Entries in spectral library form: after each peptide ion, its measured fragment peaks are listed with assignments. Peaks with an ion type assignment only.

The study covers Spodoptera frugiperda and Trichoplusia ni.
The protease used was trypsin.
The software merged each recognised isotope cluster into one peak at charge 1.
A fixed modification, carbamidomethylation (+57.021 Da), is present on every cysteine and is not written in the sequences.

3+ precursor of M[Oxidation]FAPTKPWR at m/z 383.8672
120.08 133 imm(F)
141.10 52 internal AP-CO
158.09 14 y1-NH3+
159.09 12 imm(W)
169.10 40 internal AP
171.11 58 internal PT-CO
175.12 208 y1+
181.10 16 internal PT-H2O
199.11 62 internal PT
212.14 13 internal TK-H2O
229.63 166 y3++
230.15 46 internal TK
231.11 45 b2-CH4SO+
256.15 36 internal PW-CO
267.12 82 a2+
284.14 52 internal PW
295.11 44 b2+
302.15 120 b3-CH4SO+
309.19 16 internal PTK-H2O
327.20 50 internal PTK
343.19 11 y2-H2O+
361.20 199 y2+
366.15 39 b3+
399.20 69 b4-CH4SO+
428.25 55 y7++
440.24 14 y3-H2O+
441.23 64 y3-NH3+
458.25 999 y3+
500.25 44 b5-CH4SO+
586.35 155 y4+
687.39 246 y5+
784.45 374 y6+
Confidence: 0.99

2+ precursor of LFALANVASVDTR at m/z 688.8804
120.08 195 imm(F)
157.13 54 internal AL-CO
175.12 61 y1+
185.13 53 internal AL
189.09 81 internal DT-CO
217.08 125 internal DT
219.11 20 internal FA
233.17 285 a2+
256.17 24 internal ALA
261.16 472 b2+
276.17 489 y2+
285.16 27 internal ANV
299.17 19 internal LAN
332.20 509 b3+
374.17 15 y3-NH3+
391.19 28 y3+
403.18 15 internal SVDT
403.23 93 internal FALA
417.29 24 a4+
445.28 21 b4+
577.30 163 y5+
648.33 640 y6+
747.40 187 y7+
844.41 17 y8-NH3+
861.44 604 y8+
915.45 57 y9-NH3+
932.48 999 y9+
1045.56 368 y10+
1116.60 581 y11+
Confidence: 0.99

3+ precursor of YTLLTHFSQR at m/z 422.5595
120.08 61 imm(F)
136.08 999 imm(Y)
175.12 160 y1+
187.14 358 internal TL-CO
197.13 57 internal TL-H2O
199.18 117 internal LL-CO
215.14 198 internal TL
227.18 51 internal LL
237.12 201 a2+
239.11 73 internal TH
247.11 18 b2-H2O+
265.12 64 b2+
328.23 19 internal TLL
390.21 224 y3+
537.28 588 y4+
674.34 903 y5+
775.39 962 y6+
870.47 19 y7-H2O+
871.44 38 y7-NH3+
888.47 580 y7+
1001.55 175 y8+
1084.58 53 y9-H2O+
1102.61 84 y9+
Confidence: 0.99

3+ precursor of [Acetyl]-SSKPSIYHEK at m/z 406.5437
129.10 999 y1-H2O+
130.05 162 b1+
130.09 42 y1-NH3+
136.08 330 imm(Y)
147.11 258 y1+
216.13 194 internal SK
249.10 62 internal HE-H2O
258.14 326 y2-H2O+
267.11 235 internal HE
276.16 171 y2+
301.13 247 internal YH
327.17 483 b3-H2O+
413.22 375 y3+
430.17 175 internal YHE
511.26 173 b5-H2O+
529.26 172 b5+
576.28 347 y4+
727.34 48 internal PSIYHE
776.40 235 y6+
873.44 512 y7+
Confidence: 0.99